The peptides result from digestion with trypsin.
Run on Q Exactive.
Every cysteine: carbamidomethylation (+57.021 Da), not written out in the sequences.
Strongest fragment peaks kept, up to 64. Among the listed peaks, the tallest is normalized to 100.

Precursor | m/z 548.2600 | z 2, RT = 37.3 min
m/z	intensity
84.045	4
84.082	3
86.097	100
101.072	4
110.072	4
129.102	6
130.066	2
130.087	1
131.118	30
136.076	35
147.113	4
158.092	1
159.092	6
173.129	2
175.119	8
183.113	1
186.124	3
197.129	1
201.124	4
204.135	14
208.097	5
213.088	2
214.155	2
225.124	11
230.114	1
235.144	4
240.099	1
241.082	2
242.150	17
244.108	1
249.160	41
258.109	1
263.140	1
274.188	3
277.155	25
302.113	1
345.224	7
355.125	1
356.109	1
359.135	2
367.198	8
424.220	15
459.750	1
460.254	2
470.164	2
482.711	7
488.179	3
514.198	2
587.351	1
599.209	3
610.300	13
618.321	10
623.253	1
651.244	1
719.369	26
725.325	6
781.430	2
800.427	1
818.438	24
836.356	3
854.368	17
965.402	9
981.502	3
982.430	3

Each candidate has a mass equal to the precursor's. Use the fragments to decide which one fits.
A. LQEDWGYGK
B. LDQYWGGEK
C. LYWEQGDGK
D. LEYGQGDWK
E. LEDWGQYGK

Choose A, LQEDWGYGK. Matched ions (b and y): 9 for A, 2 for B, 4 for C, 2 for D and 4 for E.

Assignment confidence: 99%
Fragment annotation: 84.045 E-H2O immonium, 84.082 K-NH3 immonium, 86.097 L/I immonium, 101.072 Q immonium, 129.102 y(1)-H2O+, 130.087 y(1)-NH3+, 136.076 Y immonium, 147.113 y(1)+, 159.092 W immonium, 186.124 y(2)-H2O+, 204.135 y(2)+, 214.155 a(2)+, 225.124 b(2)-NH3+, 230.114 QE-CO internal, 240.099 QE-H2O internal, 242.150 b(2)+, 244.108 WG internal, 258.109 QE internal, 302.113 DW internal, 359.135 DWG internal, 367.198 y(3)+, 424.220 y(4)+, 482.711 y(8)-H2O++, 488.179 EDWG internal, 610.300 y(5)+, 725.325 y(6)+, 836.356 y(7)-H2O+, 854.368 y(7)+, 965.402 y(8)-NH3+, 982.430 y(8)+
Probably mixed in: LYVTASDAVR (2+, m/z 547.80): 175.119 y(1)+, 274.188 y(2)+, 277.155 b(2)+, 345.224 y(3)+, 460.254 y(4)+, 618.321 y(6)+, 719.369 y(7)+, 818.438 y(8)+, 981.502 y(9)+